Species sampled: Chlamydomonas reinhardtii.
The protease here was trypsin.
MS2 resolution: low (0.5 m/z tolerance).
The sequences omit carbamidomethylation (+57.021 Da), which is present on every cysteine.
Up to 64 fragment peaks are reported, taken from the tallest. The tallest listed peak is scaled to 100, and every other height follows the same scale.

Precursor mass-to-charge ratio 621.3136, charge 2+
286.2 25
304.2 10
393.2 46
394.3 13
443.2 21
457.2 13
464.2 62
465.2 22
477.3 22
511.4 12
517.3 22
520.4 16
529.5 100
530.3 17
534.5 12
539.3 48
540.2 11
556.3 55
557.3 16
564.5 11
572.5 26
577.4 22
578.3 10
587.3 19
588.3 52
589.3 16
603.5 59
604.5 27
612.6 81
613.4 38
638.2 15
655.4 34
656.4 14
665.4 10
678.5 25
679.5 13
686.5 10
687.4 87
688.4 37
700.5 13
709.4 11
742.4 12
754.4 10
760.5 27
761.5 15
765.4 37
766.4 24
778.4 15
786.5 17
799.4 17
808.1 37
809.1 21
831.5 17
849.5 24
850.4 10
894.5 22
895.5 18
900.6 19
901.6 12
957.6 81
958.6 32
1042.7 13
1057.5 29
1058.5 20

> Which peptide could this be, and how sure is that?
ALYESTIASMR
Confidence in the match: 99%

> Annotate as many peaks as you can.
y3 393.2, y3 M+1 394.3, y4 464.2, y4 M+1 465.2, b4 477.3, y9++ 529.5, y5 577.4, y5 M+1 578.3, parent-H2O++ 612.6, b6 665.4, y6 678.5, y6 M+1 679.5, b7-H2O 760.5, b7-H2O M+1 761.5, y7 765.4, b7 778.4, b8-H2O 831.5, b8 849.5, b8 M+1 850.4, y8 894.5, y9 1057.5, y9 M+1 1058.5

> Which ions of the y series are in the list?
y3, y4, y5, y6, y7, y8 and y9.

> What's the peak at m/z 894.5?
Ion y8 is the peak at m/z 894.5: the last 8 residues (ESTIASMR), charge 1+.